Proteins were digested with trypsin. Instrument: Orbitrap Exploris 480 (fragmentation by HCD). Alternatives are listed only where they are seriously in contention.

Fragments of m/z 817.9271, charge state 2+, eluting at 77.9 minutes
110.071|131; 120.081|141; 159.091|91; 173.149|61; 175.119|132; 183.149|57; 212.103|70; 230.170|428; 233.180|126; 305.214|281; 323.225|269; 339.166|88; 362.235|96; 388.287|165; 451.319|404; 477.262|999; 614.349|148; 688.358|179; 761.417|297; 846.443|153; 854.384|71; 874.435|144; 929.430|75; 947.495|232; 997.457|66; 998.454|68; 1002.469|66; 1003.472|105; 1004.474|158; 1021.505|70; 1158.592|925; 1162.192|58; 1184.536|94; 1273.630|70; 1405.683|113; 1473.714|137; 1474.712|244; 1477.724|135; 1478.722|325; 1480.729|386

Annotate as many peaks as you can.
451.319 is y1, 614.349 is y2, 761.417 is y3, 947.495 is y4, 1158.592 is y6, 1273.630 is y7, 362.235 is b1, 477.262 is b2, 688.358 is b4, 874.435 is b5, 1021.505 is b6, 1184.536 is b7, 1004.474 is b6-17, 846.443 is a5, 212.103 is internal PN, 120.081 is imm F, 159.091 is imm W, 305.214 is tag ion

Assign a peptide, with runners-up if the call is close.
#1 [TMTpro]-GDPNWFM[Dioxidation]K[TMTpro] (confidence 0.90)

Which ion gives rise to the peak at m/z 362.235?
The ion at m/z 362.235 is b1, corresponding to the first residue (G), charge 1+.

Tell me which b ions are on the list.
b1, b2, b4, b5, b6 and b7.

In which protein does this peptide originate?
Transgelin (TAGLN, Q01995), residues 147 to 154.